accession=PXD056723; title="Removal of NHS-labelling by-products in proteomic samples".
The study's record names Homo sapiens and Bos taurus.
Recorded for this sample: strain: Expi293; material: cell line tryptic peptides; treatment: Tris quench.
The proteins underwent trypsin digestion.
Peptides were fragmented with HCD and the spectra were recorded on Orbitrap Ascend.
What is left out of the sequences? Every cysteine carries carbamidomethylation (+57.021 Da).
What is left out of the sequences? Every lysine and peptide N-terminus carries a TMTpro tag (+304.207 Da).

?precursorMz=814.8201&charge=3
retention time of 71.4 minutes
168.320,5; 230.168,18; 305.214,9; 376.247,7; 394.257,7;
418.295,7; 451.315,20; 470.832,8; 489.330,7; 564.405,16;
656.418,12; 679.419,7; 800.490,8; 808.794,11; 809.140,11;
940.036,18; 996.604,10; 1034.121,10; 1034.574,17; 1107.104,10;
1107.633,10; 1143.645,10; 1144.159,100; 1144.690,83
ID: ALASQLQDSLKDLK, probability 0.90
PTMs: only the fixed ones; Molecular formula: C90[13C]21H191N21[15N]6O32; Calculated mass: 2441.4675 Da; Precursor error: -11.9 ppm; Intensity explained: 25%; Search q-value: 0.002; Measured neutral mass: 2441.438 Da; Order not shown by the fragments: A3-D8, S9-K11
Ions assigned:
mz,ion
376.25,b1
451.32,y1
489.33,b2
564.41,y2
656.42,y6²⁺
679.42,y3
809.14,parent-NH3³⁺
940.04,b12²⁺
1034.12,y13²⁺